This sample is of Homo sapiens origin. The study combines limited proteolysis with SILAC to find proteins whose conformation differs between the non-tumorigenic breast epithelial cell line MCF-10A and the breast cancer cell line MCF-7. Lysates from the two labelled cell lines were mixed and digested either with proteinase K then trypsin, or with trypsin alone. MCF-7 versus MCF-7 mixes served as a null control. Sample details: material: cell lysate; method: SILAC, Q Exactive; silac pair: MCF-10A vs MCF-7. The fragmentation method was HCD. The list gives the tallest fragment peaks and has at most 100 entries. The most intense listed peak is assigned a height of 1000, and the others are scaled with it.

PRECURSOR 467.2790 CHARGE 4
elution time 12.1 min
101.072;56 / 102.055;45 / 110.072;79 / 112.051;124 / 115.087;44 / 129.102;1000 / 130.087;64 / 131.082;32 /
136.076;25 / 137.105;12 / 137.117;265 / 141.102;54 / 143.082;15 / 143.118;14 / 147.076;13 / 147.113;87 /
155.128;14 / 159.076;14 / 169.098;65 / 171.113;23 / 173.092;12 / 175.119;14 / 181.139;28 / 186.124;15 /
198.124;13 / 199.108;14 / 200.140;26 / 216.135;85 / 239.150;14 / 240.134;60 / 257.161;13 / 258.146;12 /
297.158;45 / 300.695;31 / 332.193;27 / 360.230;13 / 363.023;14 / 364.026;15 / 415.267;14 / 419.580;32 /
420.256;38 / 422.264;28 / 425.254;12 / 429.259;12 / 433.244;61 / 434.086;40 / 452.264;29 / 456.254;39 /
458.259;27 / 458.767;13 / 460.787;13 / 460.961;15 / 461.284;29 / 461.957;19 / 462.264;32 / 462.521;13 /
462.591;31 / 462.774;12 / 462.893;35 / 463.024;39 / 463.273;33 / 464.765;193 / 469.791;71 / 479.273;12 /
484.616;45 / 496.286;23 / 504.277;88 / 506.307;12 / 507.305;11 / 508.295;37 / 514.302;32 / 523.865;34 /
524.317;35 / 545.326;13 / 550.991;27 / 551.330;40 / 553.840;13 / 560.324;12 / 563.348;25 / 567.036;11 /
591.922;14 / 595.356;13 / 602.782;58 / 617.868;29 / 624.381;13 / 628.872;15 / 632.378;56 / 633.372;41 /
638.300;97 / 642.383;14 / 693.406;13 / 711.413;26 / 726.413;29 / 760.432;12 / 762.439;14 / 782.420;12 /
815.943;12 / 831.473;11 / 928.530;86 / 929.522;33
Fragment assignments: y1-H2O (129.10) | y9++ (464.77) | y5 (504.28) | y1 (147.11) | y9 (928.53) | b2 (216.14) | b9++ (469.79) | y1-NH3 (130.09) | y4 (433.24) | internal APA (240.13) | y6 (632.38) | immonium Q (101.07) | y14+++ (484.62) | internal PAQ (297.16) | y12-H2O++ (633.37) | y16+++ M+1 (551.33) | y9-NH3++ (456.25) | prec-NH3++++ (463.02) | b8++ (420.26) | y15+++ (508.30) | internal PAQKV (524.32) | prec-NH3++++ M+1 (463.27) | y10++ (514.30) | y13+++ (452.26) | b12++ (617.87) | y14++ (726.41) | b9-NH3++ (461.28) | y16+++ (550.99) | y3 (332.19) | b7 (711.41) | internal PAQKA (496.29) | y12++ (642.38) | b2-NH3 (199.11) | b4 (415.27) | b2-H2O (198.12) | y2-H2O (257.16) | b7-H2O (693.41) | b9-H2O++ (460.79) | b11-NH3++ (545.33) | b11++ (553.84) | internal PAQK (425.25) | y7 (760.43) | y2-NH3 (258.15) | prec-H2O++++ (462.77) | y8 (831.47)
Suggested sequence: SKKAPAQKVPAQKATGQK
ID confidence: 99%
Monoisotopic mass: 1865.0847 Da | Precursor mass error: +1.2 ppm | Share of listed intensity explained: 61% | Measured neutral mass: 1865.087 Da | Order not shown by the fragments: S1-K2, G16-Q17